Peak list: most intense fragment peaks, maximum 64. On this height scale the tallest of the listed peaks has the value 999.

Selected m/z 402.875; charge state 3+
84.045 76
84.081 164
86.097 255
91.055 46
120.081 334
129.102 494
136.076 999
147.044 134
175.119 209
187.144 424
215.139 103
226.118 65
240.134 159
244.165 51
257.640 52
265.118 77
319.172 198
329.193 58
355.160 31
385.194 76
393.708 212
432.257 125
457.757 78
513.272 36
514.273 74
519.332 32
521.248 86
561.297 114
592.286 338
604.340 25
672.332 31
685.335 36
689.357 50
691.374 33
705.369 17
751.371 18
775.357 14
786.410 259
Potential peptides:
1. YEKPQELSGR [99%]
PTMs: none; Chemical formula: C52H83N15O18; Monoisotopic mass: 1205.6041 Da; Intensity explained: 55%; Cleavages seen: 7 of 9; Measured neutral mass: 1205.603 Da; Order taken from the database: Y1-E2, S8-G9
Annotated peaks: imm Y = 136.076; y7+ = 786.410; imm L/I = 86.097; y7++ = 393.708; y1+ = 175.119; y3+ = 319.172; imm K-NH3 = 84.081; y4+ = 432.257; y5+ = 561.297; y8++ = 457.757; a2+ = 265.118; y7-NH3++ = 385.194; imm E-H2O = 84.045; int(PQ) = 226.118; y6+ = 689.357; y9-H2O++ = 513.272; y6-NH3+ = 672.332; int(PQE) = 355.160; b6+ = 775.357

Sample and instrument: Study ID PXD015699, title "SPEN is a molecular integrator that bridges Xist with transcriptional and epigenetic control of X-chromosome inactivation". Sample organism: Mus musculus. The sample: material: nuclear extract; extract: GFP-trap immunoprecipitate. Digestion was done with trypsin. Fragmentation: HCD; instrument: Q Exactive HF-X.